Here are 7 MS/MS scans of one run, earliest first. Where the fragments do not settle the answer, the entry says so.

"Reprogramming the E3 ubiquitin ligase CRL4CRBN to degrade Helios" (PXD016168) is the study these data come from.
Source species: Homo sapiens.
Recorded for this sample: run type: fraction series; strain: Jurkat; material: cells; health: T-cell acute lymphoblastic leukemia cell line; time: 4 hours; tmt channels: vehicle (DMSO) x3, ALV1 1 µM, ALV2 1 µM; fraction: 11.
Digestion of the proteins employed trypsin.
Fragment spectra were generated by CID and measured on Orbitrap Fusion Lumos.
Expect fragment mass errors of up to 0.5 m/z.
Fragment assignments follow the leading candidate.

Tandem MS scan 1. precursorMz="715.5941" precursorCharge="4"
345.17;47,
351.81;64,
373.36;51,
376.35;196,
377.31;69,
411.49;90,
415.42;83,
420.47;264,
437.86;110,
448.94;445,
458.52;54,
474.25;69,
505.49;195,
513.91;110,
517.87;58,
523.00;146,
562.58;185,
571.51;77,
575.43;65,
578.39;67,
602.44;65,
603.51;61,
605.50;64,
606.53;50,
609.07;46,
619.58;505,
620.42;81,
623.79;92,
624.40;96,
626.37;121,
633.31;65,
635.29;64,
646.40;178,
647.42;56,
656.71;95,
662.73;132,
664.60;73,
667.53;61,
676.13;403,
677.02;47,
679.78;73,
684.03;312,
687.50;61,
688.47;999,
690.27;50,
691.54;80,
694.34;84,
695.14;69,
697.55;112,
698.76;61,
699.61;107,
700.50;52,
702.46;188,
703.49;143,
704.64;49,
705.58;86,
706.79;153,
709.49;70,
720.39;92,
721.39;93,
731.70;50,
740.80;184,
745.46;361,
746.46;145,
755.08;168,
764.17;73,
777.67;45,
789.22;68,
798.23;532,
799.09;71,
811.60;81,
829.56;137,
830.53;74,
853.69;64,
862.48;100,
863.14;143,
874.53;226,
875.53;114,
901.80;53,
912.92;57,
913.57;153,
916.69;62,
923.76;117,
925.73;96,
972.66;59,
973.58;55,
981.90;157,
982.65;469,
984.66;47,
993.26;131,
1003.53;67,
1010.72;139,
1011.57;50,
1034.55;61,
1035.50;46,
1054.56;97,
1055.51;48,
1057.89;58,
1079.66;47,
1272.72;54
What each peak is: y1+ (376.35); y3+ (605.50); y4+ (702.46); y4++ (351.81); y5++ (420.47); y6++ (448.94); y7++ (505.49); y8++ (562.58); y9++ (619.58); y10++ (676.13); y12++ (798.23); y13++ (862.48); y15++ (993.26); y16+++ (705.58); b3+ (575.43); b4+ (646.40); b5+ (745.46); b6+ (874.53); b7+ (1034.55); b11++ (755.08); b12++ (811.60); b14++ (925.73); b15++ (981.90); b16++ (1010.72); y1+ iso1 (377.31); b4+ iso1 (647.42); b5+ iso1 (746.46); b6+ iso1 (875.53); b7+ iso1 (1035.50)
Top candidate: [+229.1629]-TDEAVEC[+57.0215]TEDELNNLGHPDNK[+229.1629] via the M+1 peak (0.85); or [+229.1629]-TDEAVEC[+57.0215]TEDELNN[+0.9840]LGHPDNK[+229.1629] (0.05); or [+229.1629]-TDEAVEC[+57.0215]TEDELN[+0.9840]NLGHPDNK[+229.1629] (0.05)
Either deamidation, or the instrument picked a heavier isotope.
Explained intensity: 43% | Protein match: Mucosa-associated lymphoid tissue lymphoma translocation protein 1 (MALT1, Q9UDY8) | Species: Homo sapiens | Observed mass: 2858.347 Da (M+1 peak) | Stretches of unproven order: T1-E3, D10-E11, D19-N20

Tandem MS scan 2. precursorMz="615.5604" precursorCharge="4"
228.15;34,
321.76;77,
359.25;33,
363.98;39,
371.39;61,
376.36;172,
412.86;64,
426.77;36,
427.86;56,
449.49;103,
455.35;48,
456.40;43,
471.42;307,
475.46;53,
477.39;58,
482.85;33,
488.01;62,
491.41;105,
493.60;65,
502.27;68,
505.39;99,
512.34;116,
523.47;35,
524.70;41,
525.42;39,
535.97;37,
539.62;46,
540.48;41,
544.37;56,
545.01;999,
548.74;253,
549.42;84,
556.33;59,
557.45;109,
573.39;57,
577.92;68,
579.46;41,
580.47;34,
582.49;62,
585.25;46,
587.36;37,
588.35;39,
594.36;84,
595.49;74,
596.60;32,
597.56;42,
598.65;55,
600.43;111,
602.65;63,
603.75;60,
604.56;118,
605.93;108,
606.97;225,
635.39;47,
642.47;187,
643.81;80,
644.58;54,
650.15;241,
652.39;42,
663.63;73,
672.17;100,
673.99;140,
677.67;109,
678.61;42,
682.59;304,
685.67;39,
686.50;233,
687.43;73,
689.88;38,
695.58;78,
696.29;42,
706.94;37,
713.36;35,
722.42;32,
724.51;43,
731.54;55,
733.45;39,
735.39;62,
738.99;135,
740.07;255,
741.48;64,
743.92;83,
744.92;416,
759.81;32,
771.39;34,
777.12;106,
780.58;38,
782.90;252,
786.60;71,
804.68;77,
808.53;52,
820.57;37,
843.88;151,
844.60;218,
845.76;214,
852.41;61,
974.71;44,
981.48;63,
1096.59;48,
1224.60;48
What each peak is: y1+ (376.36); y2+ (505.39); y3+ (642.47); y4+ (741.48); y6++ (471.42); y7++ (545.01); y9++ (682.59); y10++ (740.07); y11++ (804.68); y14++ (974.71); y14+++ (650.15); y16+++ (744.92); y17+++ (782.90); b2+ (228.15); b4+ (512.34); b7+ (852.41); b8+ (981.48); b8++ (491.41); b9+ (1096.59); b9++ (548.74); b10+ (1224.60); b11++ (686.50)
Top candidate: LNFHPDQEDQFFSLVHEK[+229.1629] (0.99)
Explained intensity: 46% | Protein match: FAST kinase domain-containing protein 4 (TBRG4, Q969Z0) | Species: Homo sapiens | Observed mass: 2458.212 Da | Stretches of unproven order: F3-H4, P5-Q7, S13-L14

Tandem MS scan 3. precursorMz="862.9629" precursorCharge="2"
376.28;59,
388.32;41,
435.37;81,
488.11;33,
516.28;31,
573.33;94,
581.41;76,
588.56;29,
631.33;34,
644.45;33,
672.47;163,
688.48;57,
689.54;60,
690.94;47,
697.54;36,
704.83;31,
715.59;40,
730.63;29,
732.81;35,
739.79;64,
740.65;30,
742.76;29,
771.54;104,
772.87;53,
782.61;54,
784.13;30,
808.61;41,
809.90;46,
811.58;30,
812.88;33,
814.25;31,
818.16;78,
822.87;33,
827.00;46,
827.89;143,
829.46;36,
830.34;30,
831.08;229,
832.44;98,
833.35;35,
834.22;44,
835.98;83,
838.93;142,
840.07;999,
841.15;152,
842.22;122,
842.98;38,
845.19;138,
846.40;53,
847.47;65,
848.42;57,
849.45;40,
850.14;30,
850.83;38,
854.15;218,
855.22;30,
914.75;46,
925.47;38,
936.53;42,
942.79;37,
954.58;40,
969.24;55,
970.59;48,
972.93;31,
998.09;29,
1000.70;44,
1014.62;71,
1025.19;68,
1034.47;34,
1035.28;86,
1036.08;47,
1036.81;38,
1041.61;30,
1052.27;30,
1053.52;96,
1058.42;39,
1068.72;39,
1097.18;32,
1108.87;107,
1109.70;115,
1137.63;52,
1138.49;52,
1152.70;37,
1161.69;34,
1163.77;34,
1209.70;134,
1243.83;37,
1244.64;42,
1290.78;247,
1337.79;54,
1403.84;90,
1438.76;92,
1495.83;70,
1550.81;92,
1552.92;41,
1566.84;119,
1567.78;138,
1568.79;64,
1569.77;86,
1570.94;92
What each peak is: y3+ (435.37); y7+ (954.58); y8+ (1053.52); y9+ (1152.70); y10+ (1209.70); y11+ (1337.79); y12+ (1438.76); b2+ (388.32); b3+ (516.28); b4+ (573.33); b5+ (672.47); b6+ (771.54); b8+ (1014.62); b9+ (1161.69); b10+ (1290.78); b11+ (1403.84); b12+ (1550.81); y7-H2O+ (936.53); a5+ (644.45); precursor-H2O++ (854.15)
Top candidate: [+229.1629]-GTQGVVT[+27.9949]NFEIFR (0.85)
Explained intensity: 24% | Protein match: Eukaryotic translation initiation factor 3 subunit B (EIF3B, P55884) | Species: Homo sapiens | Observed mass: 1723.911 Da | Stretches of unproven order: T7-N8

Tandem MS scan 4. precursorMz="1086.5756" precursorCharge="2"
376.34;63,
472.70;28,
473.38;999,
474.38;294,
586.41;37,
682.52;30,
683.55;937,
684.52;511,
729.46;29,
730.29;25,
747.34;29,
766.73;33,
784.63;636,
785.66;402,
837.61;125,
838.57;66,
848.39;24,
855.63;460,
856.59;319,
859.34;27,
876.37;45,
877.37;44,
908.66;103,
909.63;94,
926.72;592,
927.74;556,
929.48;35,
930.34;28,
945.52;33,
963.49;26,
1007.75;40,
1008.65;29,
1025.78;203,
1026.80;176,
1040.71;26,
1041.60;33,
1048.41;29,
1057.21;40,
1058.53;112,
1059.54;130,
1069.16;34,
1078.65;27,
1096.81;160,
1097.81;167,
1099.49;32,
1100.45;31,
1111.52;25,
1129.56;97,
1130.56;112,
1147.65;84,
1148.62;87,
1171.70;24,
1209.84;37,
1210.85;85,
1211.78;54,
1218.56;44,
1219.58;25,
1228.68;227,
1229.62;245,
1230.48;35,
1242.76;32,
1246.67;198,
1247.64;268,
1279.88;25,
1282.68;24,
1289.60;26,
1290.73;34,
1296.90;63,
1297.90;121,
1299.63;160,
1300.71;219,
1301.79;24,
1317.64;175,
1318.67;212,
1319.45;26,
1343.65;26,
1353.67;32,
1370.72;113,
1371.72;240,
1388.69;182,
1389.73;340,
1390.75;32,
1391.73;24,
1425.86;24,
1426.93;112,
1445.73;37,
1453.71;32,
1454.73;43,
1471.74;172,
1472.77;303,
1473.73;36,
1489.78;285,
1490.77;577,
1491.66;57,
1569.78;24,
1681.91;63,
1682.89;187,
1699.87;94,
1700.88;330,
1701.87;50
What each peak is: y1+ (376.34); y2+ (473.38); y3+ (586.41); y4+ (683.55); y5+ (784.63); y6+ (855.63); y7+ (926.72); y8+ (1025.78); y9+ (1096.81); y10+ (1209.84); y11+ (1296.90); y12+ (1425.86); b7+ (747.34); b8+ (876.37); b9+ (963.49); b11+ (1147.65); b12+ (1246.67); b13+ (1317.64); b14+ (1388.69); b15+ (1489.78); b17+ (1699.87); y6-H2O+ (837.61); y7-H2O+ (908.66); y11-NH3+ (1279.88); b7-H2O+ (729.46); b9-H2O+ (945.52); b10-H2O+ (1058.53); b11-H2O+ (1129.56); b12-H2O+ (1228.68); b13-H2O+ (1299.63); b14-H2O+ (1370.72); b15-H2O+ (1471.74); b17-H2O+ (1681.91); a8+ (848.39); y2+ iso1 (474.38); y4+ iso1 (684.52); y5+ iso1 (785.66); y6+ iso1 (856.59)
Top candidate: GTDEC[+57.0215]AIESIAVAATPIPK[+229.1629] (0.99)
Explained intensity: 58% | Protein match: Dipeptidyl peptidase 1 (CTSC, P53634) | Species: Homo sapiens | Observed mass: 2171.137 Da | Stretches of unproven order: G1-I7

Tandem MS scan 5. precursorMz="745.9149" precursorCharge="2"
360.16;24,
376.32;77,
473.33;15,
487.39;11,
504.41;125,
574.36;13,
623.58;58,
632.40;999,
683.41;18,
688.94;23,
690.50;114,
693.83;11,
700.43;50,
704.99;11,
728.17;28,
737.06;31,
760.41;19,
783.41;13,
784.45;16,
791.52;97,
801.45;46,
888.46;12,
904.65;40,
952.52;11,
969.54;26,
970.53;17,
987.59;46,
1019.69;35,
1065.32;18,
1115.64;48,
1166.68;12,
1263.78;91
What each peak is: y1+ (376.32); y2+ (504.41); y3+ (690.50); y4+ (791.52); y5+ (904.65); y6+ (1019.69); y8+ (1263.78); y8++ (632.40); y9++ (688.94); b6+ (700.43); b7+ (801.45); b8+ (987.59); b9+ (1115.64); y8-H2O++ (623.58); b6-NH3+ (683.41); b7-NH3+ (784.45); b8-H2O+ (969.54); precursor-H2O++ (737.06)
Top candidate: NLPFDLTWQK[+229.1629] (0.99)
Explained intensity: 90% | Protein match: Myelin expression factor 2 (MYEF2, Q9P2K5) | Species: Homo sapiens | Observed mass: 1489.815 Da | Stretches of unproven order: P3-F4

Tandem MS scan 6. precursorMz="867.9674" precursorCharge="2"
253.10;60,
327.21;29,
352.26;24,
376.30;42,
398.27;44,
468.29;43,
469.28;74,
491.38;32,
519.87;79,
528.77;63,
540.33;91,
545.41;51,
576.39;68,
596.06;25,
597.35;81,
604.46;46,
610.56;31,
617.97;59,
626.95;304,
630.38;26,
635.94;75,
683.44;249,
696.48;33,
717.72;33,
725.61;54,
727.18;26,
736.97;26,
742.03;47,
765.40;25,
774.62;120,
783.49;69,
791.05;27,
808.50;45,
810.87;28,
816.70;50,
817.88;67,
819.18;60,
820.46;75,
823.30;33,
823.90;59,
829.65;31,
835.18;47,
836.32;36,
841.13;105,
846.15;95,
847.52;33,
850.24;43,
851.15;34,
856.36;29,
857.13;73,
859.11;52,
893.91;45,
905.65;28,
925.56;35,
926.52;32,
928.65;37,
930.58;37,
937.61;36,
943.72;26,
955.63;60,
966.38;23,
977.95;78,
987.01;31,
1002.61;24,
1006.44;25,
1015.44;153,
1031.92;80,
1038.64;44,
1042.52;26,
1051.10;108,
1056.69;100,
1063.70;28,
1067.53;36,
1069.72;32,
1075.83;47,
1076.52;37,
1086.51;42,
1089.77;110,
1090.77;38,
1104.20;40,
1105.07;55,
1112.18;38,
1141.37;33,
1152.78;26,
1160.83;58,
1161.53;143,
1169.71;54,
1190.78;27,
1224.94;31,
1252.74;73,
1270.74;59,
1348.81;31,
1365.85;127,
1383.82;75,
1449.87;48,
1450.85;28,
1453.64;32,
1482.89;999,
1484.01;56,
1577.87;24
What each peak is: y2+ (253.10); y3+ (352.26); y10+ (1161.53); b5+ (808.50); b6+ (955.63); b7+ (1056.69); b8+ (1169.71); b9+ (1270.74); b10+ (1383.82); b11+ (1482.89); b2-H2O+ (469.28); b6-H2O+ (937.61); b7-H2O+ (1038.64); b9-H2O+ (1252.74); b10-H2O+ (1365.85); b11+ iso1 (1484.01)
Top candidate: [+229.1629]-QESSFFTLTIVPH (0.99)
Explained intensity: 31% | Protein match: Intermembrane lipid transfer protein VPS13C (VPS13C, Q709C8) | Species: Homo sapiens | Observed mass: 1733.920 Da | Cleavage: one end was not made by the enzyme | Stretches of unproven order: Q1-S3, S4-F5, P12-H13

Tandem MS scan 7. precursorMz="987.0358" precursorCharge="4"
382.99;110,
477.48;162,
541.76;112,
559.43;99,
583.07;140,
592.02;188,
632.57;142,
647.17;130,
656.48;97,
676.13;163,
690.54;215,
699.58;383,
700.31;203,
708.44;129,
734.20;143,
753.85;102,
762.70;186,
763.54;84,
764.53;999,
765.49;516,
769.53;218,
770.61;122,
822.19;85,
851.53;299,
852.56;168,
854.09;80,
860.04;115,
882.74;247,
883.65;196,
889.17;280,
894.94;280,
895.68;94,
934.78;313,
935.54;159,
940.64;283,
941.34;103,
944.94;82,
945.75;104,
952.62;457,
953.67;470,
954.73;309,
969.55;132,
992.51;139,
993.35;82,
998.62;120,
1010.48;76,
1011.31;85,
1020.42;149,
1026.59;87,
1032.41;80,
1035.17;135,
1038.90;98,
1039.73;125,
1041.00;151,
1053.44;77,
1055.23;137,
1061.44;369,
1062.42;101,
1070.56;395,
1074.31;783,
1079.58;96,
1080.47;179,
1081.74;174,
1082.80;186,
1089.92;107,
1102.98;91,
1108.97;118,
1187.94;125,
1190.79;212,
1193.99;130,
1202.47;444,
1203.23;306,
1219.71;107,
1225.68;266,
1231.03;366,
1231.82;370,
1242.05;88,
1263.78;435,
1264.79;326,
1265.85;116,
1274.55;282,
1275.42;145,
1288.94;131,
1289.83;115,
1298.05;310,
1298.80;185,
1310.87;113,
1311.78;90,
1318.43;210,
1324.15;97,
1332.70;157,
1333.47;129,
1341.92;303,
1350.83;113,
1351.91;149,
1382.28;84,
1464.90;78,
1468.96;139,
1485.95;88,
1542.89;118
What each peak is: y7+ (764.53); y7++ (382.99); y8+ (851.53); y9+ (952.62); y12+ (1263.78); y12++ (632.57); y13+ (1350.83); y13++ (676.13); y21++ (1089.92); y23++ (1202.47); y24++ (1231.03); y25++ (1274.55); b3+ (559.43); b4+ (656.48); b5+ (769.53); b7+ (953.67); b8+ (1081.74); b10+ (1310.87); b11++ (699.58); b23++ (1298.05); b23-H2O++ (1288.94); y7+ iso1 (765.49); b5+ iso1 (770.61); y8+ iso1 (852.56); b7+ iso1 (954.73); y12+ iso1 (1264.79); b10+ iso1 (1311.78)
Top candidate: [+229.1629]-EVTPILAQTQSSGPQTSTTPQVLSPTITSPPNALPR via the M+1 peak (0.50); or [+229.1629]-EVTPILAQ[+0.9840]TQSSGPQTSTTPQVLSPTITSPPNALPR (0.15); or [+229.1629]-EVTPILAQTQ[+0.9840]SSGPQTSTTPQVLSPTITSPPNALPR (0.15)
Observed mass: 3944.114 Da (M+1 peak)